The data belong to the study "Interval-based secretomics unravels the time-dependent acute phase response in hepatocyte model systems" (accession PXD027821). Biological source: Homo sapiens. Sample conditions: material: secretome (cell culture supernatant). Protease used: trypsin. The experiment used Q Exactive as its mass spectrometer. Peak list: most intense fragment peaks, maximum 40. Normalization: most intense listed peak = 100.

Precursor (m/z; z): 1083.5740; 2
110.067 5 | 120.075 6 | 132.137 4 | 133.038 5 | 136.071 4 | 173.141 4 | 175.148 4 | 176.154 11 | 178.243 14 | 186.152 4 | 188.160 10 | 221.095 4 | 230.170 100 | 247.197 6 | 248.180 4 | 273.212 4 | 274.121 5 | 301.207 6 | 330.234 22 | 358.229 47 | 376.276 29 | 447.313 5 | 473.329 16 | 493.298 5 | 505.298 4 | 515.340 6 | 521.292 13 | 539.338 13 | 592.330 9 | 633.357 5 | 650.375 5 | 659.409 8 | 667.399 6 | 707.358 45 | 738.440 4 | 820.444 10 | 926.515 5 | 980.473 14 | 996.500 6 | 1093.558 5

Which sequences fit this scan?
(tmt)-QYADIC(cam)LFSTAQYK(tmt)
Confidence: 99%
Other contenders: nothing close

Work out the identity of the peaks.
230.170 whole tag, 274.121 internal IC(cam), 330.234 a1, 358.229 b1, 376.276 y1, 493.298 a2, 521.292 b2, 539.338 y2, 592.330 b3, 650.375 y3-NH3, 667.399 y3, 707.358 b4, 738.440 y4, 820.444 b5, 926.515 y6, 980.473 b6, 1093.558 b7

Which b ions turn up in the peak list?
b1, b2, b3, b4, b5, b6 and b7.

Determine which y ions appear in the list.
y1, y2, y3, y4 and y6.

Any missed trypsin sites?
None were missed.